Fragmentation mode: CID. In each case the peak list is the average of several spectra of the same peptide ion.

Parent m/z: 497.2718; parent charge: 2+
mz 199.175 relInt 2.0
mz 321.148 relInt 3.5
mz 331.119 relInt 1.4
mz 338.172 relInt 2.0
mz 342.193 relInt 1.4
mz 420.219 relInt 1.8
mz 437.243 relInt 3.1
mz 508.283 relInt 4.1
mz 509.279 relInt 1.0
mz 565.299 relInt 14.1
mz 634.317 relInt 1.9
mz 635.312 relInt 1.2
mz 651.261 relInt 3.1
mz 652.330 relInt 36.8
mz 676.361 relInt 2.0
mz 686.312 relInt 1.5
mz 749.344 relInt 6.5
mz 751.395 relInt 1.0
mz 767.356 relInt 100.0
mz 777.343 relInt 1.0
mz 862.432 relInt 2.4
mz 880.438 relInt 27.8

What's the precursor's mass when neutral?
992.529 Da, the result of (m/z minus 1.00728) times 2.

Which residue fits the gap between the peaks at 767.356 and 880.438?
The interval measures 113.082 and matches leucine or isoleucine (L/I), residue mass 113.084.

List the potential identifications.
1. LLDSGAVYR (prob. 99%)

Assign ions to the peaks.
199.175 → a2+
321.148 → y2-NH3+
331.119 → internal-DSGA
342.193 → b3+
420.219 → y3-NH3+
437.243 → y3+
508.283 → y4+
509.279 → y4+ isotope
565.299 → y5+
634.317 → y6-H2O+
635.312 → y6-H2O+ isotope
652.330 → y6+
749.344 → y7-H2O+
767.356 → y7+
862.432 → y8-H2O+
880.438 → y8+

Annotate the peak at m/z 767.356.
The peak at m/z 767.356 belongs to y7+, i.e. the last 7 residues (DSGAVYR), charge 1+.

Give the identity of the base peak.
The signal at m/z 767.356 corresponds to y7+, namely the last 7 residues (DSGAVYR), charge 1+.

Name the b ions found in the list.
b3.